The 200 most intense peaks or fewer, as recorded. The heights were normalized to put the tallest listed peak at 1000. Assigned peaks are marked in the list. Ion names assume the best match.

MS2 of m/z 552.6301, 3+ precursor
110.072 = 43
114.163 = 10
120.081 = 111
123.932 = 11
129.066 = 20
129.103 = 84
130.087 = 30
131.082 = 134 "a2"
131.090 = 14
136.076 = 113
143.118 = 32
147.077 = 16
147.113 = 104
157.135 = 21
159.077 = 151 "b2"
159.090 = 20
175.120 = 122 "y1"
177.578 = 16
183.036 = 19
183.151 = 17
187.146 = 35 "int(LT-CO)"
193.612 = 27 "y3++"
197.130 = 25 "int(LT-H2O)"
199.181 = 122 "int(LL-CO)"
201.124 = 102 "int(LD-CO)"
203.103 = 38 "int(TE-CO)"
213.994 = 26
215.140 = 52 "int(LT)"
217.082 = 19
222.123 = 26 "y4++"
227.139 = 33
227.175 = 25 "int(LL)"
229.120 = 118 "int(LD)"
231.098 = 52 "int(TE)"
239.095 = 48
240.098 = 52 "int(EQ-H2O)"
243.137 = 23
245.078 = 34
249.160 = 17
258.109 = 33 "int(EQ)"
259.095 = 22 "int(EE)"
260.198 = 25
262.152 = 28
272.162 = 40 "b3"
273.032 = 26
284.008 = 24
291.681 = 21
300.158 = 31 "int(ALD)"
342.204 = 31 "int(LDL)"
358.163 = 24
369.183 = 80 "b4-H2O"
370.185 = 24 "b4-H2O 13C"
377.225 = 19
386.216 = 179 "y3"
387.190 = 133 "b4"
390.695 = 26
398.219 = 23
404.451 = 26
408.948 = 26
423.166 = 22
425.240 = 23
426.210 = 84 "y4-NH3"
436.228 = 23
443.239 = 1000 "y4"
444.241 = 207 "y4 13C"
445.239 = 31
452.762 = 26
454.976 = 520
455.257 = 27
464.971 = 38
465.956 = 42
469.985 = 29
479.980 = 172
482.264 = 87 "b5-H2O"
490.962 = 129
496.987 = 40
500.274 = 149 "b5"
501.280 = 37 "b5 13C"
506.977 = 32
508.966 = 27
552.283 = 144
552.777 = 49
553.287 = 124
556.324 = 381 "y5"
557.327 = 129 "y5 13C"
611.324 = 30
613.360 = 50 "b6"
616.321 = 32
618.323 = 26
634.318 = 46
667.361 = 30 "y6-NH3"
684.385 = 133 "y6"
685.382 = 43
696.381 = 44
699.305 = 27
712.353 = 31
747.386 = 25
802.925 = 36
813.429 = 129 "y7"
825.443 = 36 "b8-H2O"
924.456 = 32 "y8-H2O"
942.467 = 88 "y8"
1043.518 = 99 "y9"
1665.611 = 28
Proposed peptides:
#1 SALDLLTEEQIGPNR (99%)
Mods: none
Molecular formula: C70H118N20O26
Calculated mass: 1654.8526 Da
Mass error: +9.6 ppm
Intensity explained: 59%
Taxon: Homo sapiens

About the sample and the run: Species sampled: Homo sapiens. Digestion protease: trypsin. Fragmentation = HCD.